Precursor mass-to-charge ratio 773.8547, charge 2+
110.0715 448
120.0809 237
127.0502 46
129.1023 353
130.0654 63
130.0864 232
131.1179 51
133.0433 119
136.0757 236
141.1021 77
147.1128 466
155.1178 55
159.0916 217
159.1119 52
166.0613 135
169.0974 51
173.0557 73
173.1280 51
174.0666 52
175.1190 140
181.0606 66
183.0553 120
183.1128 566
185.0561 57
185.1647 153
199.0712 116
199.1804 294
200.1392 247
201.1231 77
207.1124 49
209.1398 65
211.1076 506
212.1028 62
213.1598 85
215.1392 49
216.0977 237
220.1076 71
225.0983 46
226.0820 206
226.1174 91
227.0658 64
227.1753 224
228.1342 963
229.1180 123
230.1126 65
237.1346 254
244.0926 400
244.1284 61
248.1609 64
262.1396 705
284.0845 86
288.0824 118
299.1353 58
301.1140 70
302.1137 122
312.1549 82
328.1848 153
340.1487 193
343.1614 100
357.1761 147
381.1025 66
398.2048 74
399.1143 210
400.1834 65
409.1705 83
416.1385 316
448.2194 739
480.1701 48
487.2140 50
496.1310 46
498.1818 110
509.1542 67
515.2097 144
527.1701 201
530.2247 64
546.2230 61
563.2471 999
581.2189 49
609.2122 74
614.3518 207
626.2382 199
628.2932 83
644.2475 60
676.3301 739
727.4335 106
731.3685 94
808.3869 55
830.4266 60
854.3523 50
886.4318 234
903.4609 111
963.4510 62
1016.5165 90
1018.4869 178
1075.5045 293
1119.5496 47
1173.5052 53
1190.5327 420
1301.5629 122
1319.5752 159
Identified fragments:
m/z 147.1128: y1 +K
m/z 262.1396: y2 +D
m/z 448.2194: y3 +W
m/z 563.2471: y4 +D
m/z 676.3301: y5 +I
m/z 903.4609: y7 +QV
m/z 1018.4869: y8 +D
m/z 1075.5045: y9 +G
m/z 1190.5327: y10 +N[Deamidated]
m/z 1319.5752: y11 +E
m/z 228.1342: b2 +LN
m/z 357.1761: b3 +E
m/z 644.2475: b6 +N[Deamidated]GD
m/z 129.1023: y1-H2O
m/z 130.0864: y1-NH3
m/z 244.1284: y2-H2O
m/z 546.2230: y4-NH3
m/z 886.4318: y7-NH3
m/z 1173.5052: y10-NH3
m/z 1301.5629: y11-H2O
m/z 211.1076: b2-NH3
m/z 340.1487: b3-NH3
m/z 626.2382: b6-H2O
m/z 854.3523: b8-NH3
m/z 200.1392: a2
m/z 173.0557: internal-N[Deamidated]G
m/z 185.1647: internal-VI-CO
m/z 201.1231: internal-ID-CO
m/z 213.1598: internal-VI
m/z 216.0977: internal-NE-CO
m/z 226.0820: internal-NE-H2O
m/z 229.1180: internal-ID
m/z 244.0926: internal-NE
m/z 288.0824: internal-N[Deamidated]GD
m/z 301.1140: internal-GDQ
m/z 302.1137: internal-DW
m/z 328.1848: internal-VID
m/z 343.1614: internal-DQV
m/z 400.1834: internal-GDQV
m/z 416.1385: internal-NEN[Deamidated]G
m/z 530.2247: internal-IDWD
m/z 159.0916: imm. W
Call: LNEN[Deamidated]GDQVIDWDK
Estimated probability: 99%
Close rivals: none close
Explained intensity: 63%
Bond coverage: 10 of 12
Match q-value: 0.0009
Neutral mass: 1545.695 Da
Residues the ladder does not order: L1-N2, Q7-V8

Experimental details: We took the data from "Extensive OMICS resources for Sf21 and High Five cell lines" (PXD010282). Species listed for the study: Spodoptera frugiperda and Trichoplusia ni. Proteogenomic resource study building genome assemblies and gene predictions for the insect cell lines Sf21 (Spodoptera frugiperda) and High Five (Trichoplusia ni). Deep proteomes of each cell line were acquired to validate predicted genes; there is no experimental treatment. Experimental condition: strain: Sf21; material: cells; extract: tryptic peptides, high pH reversed-phase prefractionated; method: MaxQuant Andromeda peak list, HCD FTMS. The peptides come from proteins digested with trypsin. Fragment m/z values are singly charged equivalents where a charge could be assigned, and as recorded otherwise.